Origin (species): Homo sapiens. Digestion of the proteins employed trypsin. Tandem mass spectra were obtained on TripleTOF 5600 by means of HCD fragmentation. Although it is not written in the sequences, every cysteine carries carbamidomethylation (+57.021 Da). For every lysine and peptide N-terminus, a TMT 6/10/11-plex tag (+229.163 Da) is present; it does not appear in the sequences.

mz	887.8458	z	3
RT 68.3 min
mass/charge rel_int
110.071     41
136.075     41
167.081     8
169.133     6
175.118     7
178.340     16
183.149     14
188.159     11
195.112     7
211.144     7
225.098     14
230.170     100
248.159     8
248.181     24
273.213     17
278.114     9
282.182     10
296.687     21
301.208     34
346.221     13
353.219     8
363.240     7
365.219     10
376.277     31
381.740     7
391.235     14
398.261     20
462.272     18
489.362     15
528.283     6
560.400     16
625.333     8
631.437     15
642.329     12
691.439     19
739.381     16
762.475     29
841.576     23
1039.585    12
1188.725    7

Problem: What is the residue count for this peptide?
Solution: It contains 21 residues.

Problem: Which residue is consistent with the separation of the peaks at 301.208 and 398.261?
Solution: The step is 97.053; proline (P) has residue mass 97.053 and matches it.

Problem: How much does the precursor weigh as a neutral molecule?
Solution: Multiplying (m/z − 1.00728) by 3 gives a neutral mass of 2660.516 Da.

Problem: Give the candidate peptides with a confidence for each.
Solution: APPPVAYNPIHSPSYPLAALK, 0.99

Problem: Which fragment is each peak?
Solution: 376.277: y1; 489.362: y2; 560.400: y3; 631.437: y4; 841.576: y6; 1188.725: y9; 301.208: b1; 398.261: b2; 691.439: b5; 762.475: b6; 1039.585: b8; 273.213: a1; 183.149: int(PI-CO); 195.112: int(PP); 211.144: int(PI); 225.098: int(HS); 278.114: int(YN); 282.182: int(PLA); 353.219: int(PLAA); 365.219: int(PPVA); 391.235: int(PPPV); 462.272: int(PPPVA); 528.283: int(PPVAY); 625.333: int(PPPVAY); 642.329: int(PPVAYN); 110.071: imm(H); 136.075: imm(Y); 230.170: whole tag

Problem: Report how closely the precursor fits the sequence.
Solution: The expected m/z is 887.8438, making the error +2.2 ppm.